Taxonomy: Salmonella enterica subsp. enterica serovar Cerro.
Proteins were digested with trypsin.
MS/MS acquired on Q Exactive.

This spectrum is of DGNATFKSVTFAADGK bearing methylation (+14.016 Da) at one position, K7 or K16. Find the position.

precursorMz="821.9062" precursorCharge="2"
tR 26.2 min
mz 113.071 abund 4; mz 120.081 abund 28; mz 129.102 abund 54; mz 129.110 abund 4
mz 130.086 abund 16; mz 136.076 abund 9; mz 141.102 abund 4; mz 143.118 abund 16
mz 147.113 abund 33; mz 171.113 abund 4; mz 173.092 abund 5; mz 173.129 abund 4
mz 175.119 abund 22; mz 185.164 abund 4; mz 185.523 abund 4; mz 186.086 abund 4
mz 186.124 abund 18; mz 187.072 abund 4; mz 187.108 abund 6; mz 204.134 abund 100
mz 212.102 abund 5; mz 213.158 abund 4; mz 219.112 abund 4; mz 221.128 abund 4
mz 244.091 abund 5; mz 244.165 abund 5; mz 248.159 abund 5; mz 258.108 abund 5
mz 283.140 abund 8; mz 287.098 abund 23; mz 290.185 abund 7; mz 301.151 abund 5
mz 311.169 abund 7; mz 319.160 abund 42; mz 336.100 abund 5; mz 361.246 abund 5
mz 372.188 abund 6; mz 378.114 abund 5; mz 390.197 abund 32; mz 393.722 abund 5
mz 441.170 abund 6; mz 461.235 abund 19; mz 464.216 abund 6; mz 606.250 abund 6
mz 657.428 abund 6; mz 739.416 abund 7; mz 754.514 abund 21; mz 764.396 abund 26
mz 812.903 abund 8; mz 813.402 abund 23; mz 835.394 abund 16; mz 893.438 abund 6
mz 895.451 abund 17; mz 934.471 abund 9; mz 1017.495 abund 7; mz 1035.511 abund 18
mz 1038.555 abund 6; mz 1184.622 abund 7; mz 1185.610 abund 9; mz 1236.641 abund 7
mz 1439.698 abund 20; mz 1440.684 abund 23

When tested against y1 at 147.113, y2 at 204.134 and y3 at 319.160, the placement at K7 holds and the placement at K16 does not. The modification sits at K7, so the peptide is DGNATFK[Methyl]SVTFAADGK.

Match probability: 90%
Peak assignments: imm. F 120.081, y1-H2O 129.102, y1-NH3 130.086, y1 147.113, int. AT 173.092, int. NA 186.086, y2-H2O 186.124, int. AD 187.072, y2-NH3 187.108, y2 204.134, int. FA 219.112, int. ADG 244.091, int. AAD 258.108, b3 287.098, int. FK[Methyl] 290.185, y3-H2O 301.151, y3 319.160, y4-H2O 372.188, y4 390.197, b5-H2O 441.170, y5 461.235, b6 606.250, y15++ 764.396, precursor-H2O++ 812.903, b8 835.394, y9 895.451, b9 934.471, b10-H2O 1017.495, b10 1035.511, y11 1184.622